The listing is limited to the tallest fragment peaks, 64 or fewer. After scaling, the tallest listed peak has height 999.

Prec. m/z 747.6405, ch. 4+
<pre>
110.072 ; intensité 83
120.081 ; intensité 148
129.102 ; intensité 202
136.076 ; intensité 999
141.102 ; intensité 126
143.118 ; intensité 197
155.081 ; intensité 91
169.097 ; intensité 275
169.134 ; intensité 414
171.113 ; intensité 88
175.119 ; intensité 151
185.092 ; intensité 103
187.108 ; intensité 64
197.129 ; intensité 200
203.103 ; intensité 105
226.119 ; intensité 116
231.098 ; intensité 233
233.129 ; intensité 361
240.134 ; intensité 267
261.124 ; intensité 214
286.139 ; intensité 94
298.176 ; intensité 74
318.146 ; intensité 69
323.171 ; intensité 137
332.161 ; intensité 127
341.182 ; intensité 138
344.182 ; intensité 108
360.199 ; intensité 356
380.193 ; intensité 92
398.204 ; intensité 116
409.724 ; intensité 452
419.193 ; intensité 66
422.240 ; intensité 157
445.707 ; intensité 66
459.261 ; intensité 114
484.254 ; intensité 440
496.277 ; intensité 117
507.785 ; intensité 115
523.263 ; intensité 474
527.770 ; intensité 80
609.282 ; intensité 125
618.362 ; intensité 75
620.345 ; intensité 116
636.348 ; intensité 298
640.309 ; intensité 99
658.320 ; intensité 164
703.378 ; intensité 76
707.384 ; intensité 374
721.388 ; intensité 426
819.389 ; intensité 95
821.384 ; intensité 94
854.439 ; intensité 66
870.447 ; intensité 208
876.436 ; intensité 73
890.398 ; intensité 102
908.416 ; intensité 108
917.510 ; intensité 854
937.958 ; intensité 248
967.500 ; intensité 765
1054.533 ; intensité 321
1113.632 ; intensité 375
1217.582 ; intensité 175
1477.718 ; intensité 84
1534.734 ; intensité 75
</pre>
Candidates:
  SPLPTPGAPVPVPAATGPYYSPYALYGQR [0.99]
Precursor error: +3.3 ppm
Intensity explained: 74%
Cleavages seen: 16 of 28
Source protein: Zinc finger protein 503 (ZNF503, Q96F45)
Position in protein: 608-636
Labelled peaks:
<pre>
110.072 ; intensité 83 none
120.081 ; intensité 148 none
129.102 ; intensité 202 none
136.076 ; intensité 999 immonium Y
141.102 ; intensité 126 int. AP-CO
143.118 ; intensité 197 none
155.081 ; intensité 91 int. PG
169.097 ; intensité 275 int. AP
169.134 ; intensité 414 int. PV-CO
171.113 ; intensité 88 none
175.119 ; intensité 151 y(1)
185.092 ; intensité 103 b(2)
187.108 ; intensité 64 none
197.129 ; intensité 200 int. PV
203.103 ; intensité 105 none
226.119 ; intensité 116 int. PGA
231.098 ; intensité 233 none
233.129 ; intensité 361 int. PY-CO
240.134 ; intensité 267 int. PAA
261.124 ; intensité 214 int. PY
286.139 ; intensité 94 none
298.176 ; intensité 74 b(3)
318.146 ; intensité 69 int. GPY
323.171 ; intensité 137 int. PGAP
332.161 ; intensité 127 int. PYA
341.182 ; intensité 138 int. PAAT
344.182 ; intensité 108 none
360.199 ; intensité 356 y(3)
380.193 ; intensité 92 none
398.204 ; intensité 116 int. PAATG
409.724 ; intensité 452 none
419.193 ; intensité 66 int. TGPY
422.240 ; intensité 157 int. PGAPV
445.707 ; intensité 66 none
459.261 ; intensité 114 none
484.254 ; intensité 440 y(8)++
496.277 ; intensité 117 b(5)
507.785 ; intensité 115 none
523.263 ; intensité 474 y(4)
527.770 ; intensité 80 y(9)++
609.282 ; intensité 125 none
618.362 ; intensité 75 none
620.345 ; intensité 116 none
636.348 ; intensité 298 y(5)
640.309 ; intensité 99 none
658.320 ; intensité 164 none
703.378 ; intensité 76 b(8)-H2O
707.384 ; intensité 374 y(6)
721.388 ; intensité 426 b(8)
819.389 ; intensité 95 none
821.384 ; intensité 94 none
854.439 ; intensité 66 none
870.447 ; intensité 208 y(7)
876.436 ; intensité 73 none
890.398 ; intensité 102 none
908.416 ; intensité 108 none
917.510 ; intensité 854 b(10)
937.958 ; intensité 248 y(17)++
967.500 ; intensité 765 y(8)
1054.533 ; intensité 321 y(9)
1113.632 ; intensité 375 b(12)
1217.582 ; intensité 175 none
1477.718 ; intensité 84 y(12)
1534.734 ; intensité 75 y(13)
</pre>

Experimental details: This sample is of Homo sapiens origin. Conditions of this sample: strain: HEK293T; medium: DMEM with 10% fetal calf serum and 2 mM glutamine; method: Q Exactive, HCD, label-free. Enzyme: trypsin. Fragmentation was done with HCD.